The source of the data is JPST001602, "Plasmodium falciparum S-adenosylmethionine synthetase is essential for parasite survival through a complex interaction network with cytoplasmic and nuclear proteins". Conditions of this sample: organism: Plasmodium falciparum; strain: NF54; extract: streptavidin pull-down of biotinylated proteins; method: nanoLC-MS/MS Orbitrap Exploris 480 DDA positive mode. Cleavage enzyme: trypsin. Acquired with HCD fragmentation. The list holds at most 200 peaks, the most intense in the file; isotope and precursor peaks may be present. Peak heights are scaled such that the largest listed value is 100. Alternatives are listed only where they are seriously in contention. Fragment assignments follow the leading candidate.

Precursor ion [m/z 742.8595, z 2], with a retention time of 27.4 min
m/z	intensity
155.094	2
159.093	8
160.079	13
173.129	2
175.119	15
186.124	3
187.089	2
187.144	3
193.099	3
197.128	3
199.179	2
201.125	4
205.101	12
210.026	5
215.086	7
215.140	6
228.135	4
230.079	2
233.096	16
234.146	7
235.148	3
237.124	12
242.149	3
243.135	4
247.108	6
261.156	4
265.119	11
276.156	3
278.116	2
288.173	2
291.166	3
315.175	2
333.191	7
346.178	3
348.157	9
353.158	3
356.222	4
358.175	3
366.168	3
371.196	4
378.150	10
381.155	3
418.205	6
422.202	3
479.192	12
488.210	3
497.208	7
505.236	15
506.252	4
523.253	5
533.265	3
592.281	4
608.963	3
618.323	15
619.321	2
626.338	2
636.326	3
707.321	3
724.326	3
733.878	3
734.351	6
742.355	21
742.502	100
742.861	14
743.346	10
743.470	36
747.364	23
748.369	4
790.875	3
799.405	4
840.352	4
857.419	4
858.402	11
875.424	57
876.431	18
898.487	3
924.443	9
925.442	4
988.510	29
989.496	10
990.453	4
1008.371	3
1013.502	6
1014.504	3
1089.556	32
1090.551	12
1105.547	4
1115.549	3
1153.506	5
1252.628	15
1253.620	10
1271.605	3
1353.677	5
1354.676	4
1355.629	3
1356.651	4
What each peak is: 175.12 y_1 +R | 418.21 y_4 +GGE | 505.24 y_5 +S | 618.32 y_6 +L | 747.36 y_7 +E | 875.42 y_8 +Q | 988.51 y_9 +I | 1089.56 y_10 +T | 1252.63 y_11 +Y | 1353.68 y_12 +T | 233.10 b_2 +MT | 497.21 b_4 +YT | 488.21 y_5-NH3 | 857.42 y_8-H2O | 858.40 y_8-NH3 | 215.09 b_2-H2O | 378.15 b_3-H2O | 479.19 b_4-H2O | 592.28 b_5-H2O | 205.10 a_2 | 734.35 parent-NH3(2+) | 742.86 parent(2+) | 173.13 internal LS-CO | 187.14 internal TI-CO | 197.13 internal TI-H2O | 201.13 internal LS | 215.14 internal TI | 237.12 internal TY-CO | 242.15 internal IQ | 243.14 internal EL | 247.11 internal TY-H2O | 265.12 internal TY | 348.16 internal TYT-H2O | 366.17 internal TYT | 371.20 internal IQE | 619.32 y_6 M+1 | 748.37 y_7 M+1 | 876.43 y_8 M+1 | 1090.55 y_10 M+1 | 1354.68 y_12 M+1
Leading candidate: MTYTIQELSGGER (99%)
Monoisotopic mass: 1483.6977 Da; Explained intensity: 53%; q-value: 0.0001; Order not fixed by the main ion series: G10-E12